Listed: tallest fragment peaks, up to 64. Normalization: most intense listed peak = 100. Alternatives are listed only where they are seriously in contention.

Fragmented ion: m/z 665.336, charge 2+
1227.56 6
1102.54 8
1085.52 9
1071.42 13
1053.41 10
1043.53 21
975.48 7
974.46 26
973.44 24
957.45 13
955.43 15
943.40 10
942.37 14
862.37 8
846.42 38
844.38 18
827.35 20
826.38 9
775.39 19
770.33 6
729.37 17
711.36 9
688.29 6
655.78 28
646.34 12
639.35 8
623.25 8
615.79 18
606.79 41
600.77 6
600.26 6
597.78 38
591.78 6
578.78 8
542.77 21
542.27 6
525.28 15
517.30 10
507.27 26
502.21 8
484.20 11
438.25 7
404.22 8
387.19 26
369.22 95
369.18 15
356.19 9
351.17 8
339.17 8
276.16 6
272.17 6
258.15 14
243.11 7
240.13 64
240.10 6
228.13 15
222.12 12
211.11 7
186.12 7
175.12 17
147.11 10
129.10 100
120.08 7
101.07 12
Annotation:
  147.11 y1 +K
  276.16 y2 +E
  404.22 y3 +Q
  517.30 y4 +L
  646.34 y5 +E
  775.39 y6 +E
  846.42 y7 +A
  1102.54 y9 +QQ
  228.13 b2 +LN
  356.19 b3 +Q
  129.10 y1-18
  258.15 y2-18
  387.19 y3-17
  957.45 y8-17
  1085.52 y9-17
  542.77 y9-18(2+)
  211.11 b2-17
  339.17 b3-17
  101.07 Q immonium
Peptide matches:
  LNQQAEELQEK, confident, 99%
Intensity explained: 32%
Backbone bonds with an ion: 9 of 10
Measured neutral mass: 1328.657 Da
Order not shown by the fragments: L1-N2

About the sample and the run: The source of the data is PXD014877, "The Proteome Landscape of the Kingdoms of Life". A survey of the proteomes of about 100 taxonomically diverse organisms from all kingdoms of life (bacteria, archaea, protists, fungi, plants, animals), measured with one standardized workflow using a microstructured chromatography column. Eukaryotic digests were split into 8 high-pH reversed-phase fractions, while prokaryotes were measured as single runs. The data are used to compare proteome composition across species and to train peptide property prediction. Sample conditions: organism: Gallus gallus; fraction: high-pH fraction 7. Enzyme used for proteolysis: trypsin. Recorded with HCD fragmentation (instrument: Q Exactive).